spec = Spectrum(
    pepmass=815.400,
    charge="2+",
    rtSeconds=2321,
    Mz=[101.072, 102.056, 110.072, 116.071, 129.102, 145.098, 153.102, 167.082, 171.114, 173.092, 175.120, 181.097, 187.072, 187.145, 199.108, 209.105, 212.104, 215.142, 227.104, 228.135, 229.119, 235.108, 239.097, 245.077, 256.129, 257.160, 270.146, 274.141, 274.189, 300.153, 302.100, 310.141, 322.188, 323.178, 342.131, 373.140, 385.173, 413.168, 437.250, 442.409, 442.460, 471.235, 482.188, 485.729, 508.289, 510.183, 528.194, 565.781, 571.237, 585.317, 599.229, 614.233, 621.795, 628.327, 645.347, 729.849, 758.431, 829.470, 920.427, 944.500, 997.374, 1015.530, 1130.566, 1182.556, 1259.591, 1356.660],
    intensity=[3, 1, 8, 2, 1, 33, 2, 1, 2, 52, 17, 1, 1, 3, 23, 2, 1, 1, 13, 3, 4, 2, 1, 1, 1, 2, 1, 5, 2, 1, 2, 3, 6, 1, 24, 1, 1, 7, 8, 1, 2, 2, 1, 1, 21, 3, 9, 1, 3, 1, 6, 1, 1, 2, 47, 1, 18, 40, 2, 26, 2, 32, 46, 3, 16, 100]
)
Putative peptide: TATPEDADAIHAYVR (confidence 99%)
Mods: none
Molecular formula: C70H108N20O25
Theoretical neutral mass: 1628.7794 Da
Intensity explained: 92%
Cleavages seen: 13 of 14
Annotated peaks:
mz,ion
1356.660,y12
173.092,b2
645.347,y5
1130.566,y10
829.470,y7
145.098,a2
1015.530,y9
944.500,y8
342.131,int PED
199.108,int TP
508.289,y4
758.431,y6
175.120,y1
1259.591,y11
227.104,int PE
528.194,int PEDAD
437.250,y3
110.072,H immonium
413.168,int PEDA
322.188,int AIH
599.229,int PEDADA
274.141,b3
274.189,y2
302.100,int DAD
171.114,int TP-CO
209.105,int HA
235.108,int AY
257.160,y2-NH3
471.235,int HAYV
628.327,y5-NH3
102.056,E immonium
621.795,y11-NH3²⁺
270.146,int ATP
565.781,y10²⁺
256.129,b3-H2O
187.072,int DA
245.077,int ED
181.097,int TP-H2O

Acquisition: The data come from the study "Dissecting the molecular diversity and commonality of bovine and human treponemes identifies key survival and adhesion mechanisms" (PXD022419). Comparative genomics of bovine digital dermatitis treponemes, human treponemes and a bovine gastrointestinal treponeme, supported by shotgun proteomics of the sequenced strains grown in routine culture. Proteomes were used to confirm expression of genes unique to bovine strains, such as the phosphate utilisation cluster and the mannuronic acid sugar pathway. Sample details: material: cell pellet. Enzyme: trypsin. Recorded on Q Exactive.